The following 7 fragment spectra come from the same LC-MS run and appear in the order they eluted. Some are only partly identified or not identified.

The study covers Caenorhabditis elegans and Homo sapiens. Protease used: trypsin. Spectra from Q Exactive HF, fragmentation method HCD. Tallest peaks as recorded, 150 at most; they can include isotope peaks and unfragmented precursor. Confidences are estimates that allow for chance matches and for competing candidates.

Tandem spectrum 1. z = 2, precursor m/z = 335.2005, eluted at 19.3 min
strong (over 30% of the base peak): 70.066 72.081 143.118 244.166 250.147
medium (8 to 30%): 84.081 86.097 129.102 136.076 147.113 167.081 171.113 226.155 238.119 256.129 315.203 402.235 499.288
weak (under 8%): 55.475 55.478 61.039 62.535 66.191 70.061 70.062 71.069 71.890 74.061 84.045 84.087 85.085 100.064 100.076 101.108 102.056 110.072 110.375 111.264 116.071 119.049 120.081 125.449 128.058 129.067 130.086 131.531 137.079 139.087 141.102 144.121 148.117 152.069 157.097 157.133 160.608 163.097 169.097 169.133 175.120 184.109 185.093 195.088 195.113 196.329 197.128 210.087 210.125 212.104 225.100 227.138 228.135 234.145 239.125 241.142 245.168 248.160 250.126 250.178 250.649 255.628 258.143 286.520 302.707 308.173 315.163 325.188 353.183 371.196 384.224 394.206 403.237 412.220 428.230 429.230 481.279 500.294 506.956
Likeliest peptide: AVPSAPK (0.90)
Matched intensity: 83%; From protein: Activin_recp domain-containing protein (CELE_Y4C6B.7, Q7YZG3); Position in protein: 118-124
Annotation:
70.066	imm. P
71.069	imm. P iso1
72.081	imm. V
84.081	imm. K-NH3
85.085	imm. K-NH3 iso1
101.108	imm. K
129.102	y1-H2O
130.086	y1-NH3
141.102	AP-CO internal
143.118	a2
144.121	a2 iso1
147.113	y1
148.117	y1 iso1
157.097	PS-CO internal
167.081	PS-H2O internal
169.097	AP internal
169.133	VP-CO internal
171.113	b2
185.093	PS internal
197.128	VP internal
226.155	y2-H2O
227.138	y2-NH3
238.119	PSA-H2O internal
241.142	y5-H2O^2+
244.166	y2
245.168	y2 iso1
250.147	y5^2+
250.649	y5^2+ iso1
256.129	PSA internal
315.203	y3
353.183	PSAP internal
384.224	y4-H2O
402.235	y4
403.237	y4 iso1
481.279	y5-H2O
499.288	y5
500.294	y5 iso1

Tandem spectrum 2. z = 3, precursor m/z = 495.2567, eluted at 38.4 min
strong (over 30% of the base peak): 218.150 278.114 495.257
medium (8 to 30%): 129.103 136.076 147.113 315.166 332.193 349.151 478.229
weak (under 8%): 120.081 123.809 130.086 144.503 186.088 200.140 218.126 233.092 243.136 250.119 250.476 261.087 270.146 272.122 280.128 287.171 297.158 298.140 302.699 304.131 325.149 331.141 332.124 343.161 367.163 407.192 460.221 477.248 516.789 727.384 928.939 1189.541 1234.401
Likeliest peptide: unidentified

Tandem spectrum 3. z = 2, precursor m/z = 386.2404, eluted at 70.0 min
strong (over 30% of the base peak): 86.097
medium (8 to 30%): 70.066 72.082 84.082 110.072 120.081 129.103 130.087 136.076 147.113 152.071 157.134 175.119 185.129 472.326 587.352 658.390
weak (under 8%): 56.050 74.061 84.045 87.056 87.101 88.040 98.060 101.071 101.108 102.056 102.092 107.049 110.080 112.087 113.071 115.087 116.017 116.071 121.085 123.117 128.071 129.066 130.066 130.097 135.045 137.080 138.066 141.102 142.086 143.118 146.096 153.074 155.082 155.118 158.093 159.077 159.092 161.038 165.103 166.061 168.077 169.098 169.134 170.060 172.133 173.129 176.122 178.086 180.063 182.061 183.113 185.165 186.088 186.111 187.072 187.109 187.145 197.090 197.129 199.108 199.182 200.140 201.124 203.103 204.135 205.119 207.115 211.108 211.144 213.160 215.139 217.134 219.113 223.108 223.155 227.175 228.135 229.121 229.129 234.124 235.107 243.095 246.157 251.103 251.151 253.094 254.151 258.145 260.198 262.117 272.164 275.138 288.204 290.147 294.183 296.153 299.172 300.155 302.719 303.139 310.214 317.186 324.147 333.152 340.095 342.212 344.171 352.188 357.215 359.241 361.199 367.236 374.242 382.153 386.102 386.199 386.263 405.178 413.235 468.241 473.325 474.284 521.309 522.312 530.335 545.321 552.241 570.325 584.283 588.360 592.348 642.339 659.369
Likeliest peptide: LADIIAR (0.45); alternatively LADLLAR (0.45)
These differ only by I and L, which have the same mass.
Annotation, taking the likeliest candidate:
86.097	imm. L/I
87.101	imm. L/I iso1
88.040	imm. D
112.087	imm. R-NH3
157.134	a2
158.093	y1-NH3
175.119	y1
176.122	y1 iso1
185.129	b2
229.129	y2-NH3
246.157	y2
272.164	a3
294.183	y5^2+
300.155	b3
342.212	y3-NH3
359.241	y3
472.326	y4
473.325	y4 iso1
570.325	y5-NH3
587.352	y5
588.360	y5 iso1
658.390	y6

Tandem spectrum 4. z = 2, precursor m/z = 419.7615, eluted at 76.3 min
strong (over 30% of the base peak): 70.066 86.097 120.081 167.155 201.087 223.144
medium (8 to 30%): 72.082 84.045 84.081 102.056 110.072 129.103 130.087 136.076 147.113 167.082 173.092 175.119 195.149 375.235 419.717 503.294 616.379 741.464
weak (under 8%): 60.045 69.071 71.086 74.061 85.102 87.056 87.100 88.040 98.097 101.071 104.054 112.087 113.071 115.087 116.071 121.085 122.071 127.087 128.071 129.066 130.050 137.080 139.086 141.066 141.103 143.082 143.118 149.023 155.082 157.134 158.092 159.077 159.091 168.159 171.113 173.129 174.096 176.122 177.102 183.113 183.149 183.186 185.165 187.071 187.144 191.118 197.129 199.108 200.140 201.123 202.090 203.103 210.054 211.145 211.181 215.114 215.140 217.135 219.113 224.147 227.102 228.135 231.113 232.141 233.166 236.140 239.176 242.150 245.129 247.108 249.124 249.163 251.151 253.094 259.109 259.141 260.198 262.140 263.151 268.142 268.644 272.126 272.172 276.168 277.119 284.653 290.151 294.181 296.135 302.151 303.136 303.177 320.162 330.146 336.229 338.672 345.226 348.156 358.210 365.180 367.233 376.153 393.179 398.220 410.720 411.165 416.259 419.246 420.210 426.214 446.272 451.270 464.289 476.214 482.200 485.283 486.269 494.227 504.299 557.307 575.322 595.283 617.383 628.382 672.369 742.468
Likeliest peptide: no peptide assigned

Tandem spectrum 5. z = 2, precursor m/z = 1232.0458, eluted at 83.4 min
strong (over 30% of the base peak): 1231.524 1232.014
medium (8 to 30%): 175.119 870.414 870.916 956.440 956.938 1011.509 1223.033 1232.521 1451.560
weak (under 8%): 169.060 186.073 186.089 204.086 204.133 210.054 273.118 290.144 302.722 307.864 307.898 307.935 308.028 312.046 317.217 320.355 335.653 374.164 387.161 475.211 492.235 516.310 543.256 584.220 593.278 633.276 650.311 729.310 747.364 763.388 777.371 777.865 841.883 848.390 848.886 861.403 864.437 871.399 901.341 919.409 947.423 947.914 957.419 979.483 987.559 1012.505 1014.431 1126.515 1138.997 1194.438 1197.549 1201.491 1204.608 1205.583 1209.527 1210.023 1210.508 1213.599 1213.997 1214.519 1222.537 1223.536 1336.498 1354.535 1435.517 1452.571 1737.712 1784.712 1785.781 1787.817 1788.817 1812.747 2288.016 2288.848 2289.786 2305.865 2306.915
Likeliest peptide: unknown

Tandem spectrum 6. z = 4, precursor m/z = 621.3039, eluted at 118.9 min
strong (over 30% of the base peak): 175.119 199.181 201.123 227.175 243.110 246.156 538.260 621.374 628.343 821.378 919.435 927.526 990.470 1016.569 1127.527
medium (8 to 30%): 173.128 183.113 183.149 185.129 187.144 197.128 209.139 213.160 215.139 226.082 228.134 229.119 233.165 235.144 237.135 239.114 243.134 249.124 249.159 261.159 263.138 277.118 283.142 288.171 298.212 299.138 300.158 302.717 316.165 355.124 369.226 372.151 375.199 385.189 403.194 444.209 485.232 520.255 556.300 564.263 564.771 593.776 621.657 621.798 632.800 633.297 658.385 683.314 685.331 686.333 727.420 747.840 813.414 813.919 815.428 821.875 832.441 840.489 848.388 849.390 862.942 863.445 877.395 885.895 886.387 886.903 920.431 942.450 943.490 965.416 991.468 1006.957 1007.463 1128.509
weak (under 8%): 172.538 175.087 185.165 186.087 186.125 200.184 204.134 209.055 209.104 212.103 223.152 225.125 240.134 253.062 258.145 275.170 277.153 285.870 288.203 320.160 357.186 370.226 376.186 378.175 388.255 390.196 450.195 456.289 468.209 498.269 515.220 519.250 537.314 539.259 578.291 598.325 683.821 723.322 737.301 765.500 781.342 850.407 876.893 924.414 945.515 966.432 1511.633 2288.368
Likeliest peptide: none found

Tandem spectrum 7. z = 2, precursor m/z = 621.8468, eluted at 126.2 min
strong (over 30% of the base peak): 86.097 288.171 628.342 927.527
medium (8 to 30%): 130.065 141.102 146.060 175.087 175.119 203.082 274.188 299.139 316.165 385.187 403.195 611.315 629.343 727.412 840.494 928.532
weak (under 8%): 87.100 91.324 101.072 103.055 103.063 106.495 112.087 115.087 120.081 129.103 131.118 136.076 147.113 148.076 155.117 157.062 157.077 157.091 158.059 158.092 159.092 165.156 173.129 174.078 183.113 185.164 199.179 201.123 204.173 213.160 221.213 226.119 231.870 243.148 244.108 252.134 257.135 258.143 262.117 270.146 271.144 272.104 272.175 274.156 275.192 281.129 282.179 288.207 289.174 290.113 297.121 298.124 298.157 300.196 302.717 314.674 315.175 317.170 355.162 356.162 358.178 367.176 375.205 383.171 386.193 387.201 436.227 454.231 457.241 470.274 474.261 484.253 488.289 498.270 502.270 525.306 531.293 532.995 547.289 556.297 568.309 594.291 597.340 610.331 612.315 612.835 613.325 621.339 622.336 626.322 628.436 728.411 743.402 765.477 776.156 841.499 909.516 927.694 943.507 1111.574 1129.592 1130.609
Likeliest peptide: not identified